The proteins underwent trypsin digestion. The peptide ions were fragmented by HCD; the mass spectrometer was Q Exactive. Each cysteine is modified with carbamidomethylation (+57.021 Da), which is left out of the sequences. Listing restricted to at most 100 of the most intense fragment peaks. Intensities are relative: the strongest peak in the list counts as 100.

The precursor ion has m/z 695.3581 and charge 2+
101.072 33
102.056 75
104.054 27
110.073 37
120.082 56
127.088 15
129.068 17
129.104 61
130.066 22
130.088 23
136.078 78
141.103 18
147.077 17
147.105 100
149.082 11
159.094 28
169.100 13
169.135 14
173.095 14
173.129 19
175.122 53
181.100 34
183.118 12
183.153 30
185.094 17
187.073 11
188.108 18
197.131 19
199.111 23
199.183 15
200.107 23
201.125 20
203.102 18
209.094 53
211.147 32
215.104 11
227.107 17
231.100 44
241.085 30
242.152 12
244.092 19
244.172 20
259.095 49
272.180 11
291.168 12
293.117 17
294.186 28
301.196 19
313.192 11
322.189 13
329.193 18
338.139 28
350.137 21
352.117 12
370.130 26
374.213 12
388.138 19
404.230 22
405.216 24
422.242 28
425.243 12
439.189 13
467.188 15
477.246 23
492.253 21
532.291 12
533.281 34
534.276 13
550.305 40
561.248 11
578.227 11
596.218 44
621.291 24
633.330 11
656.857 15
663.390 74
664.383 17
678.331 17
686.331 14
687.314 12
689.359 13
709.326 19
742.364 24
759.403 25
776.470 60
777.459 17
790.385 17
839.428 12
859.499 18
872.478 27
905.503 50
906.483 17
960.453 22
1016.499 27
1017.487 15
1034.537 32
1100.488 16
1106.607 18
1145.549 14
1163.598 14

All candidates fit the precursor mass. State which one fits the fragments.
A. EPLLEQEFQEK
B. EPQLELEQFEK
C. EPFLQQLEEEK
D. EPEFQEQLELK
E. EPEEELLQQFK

Choose E, EPEEELLQQFK.

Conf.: very strong, 99%
Ion assignments: 101.072 Q immonium, 102.056 a1, 120.082 F immonium, 129.104 y1-H2O, 130.088 y1-NH3, 199.111 a2, 209.094 b2-H2O, 227.107 b2, 294.186 y2, 338.139 b3-H2O, 388.138 EEE internal, 404.230 y3-H2O, 405.216 y3-NH3, 422.242 y3, 467.188 b4-H2O, 532.291 y4-H2O, 533.281 y4-NH3, 550.305 y4, 596.218 b5-H2O, 663.390 y5, 686.331 prec-H2O²⁺, 776.470 y6, 905.503 y7, 1034.537 y8, 1163.598 y9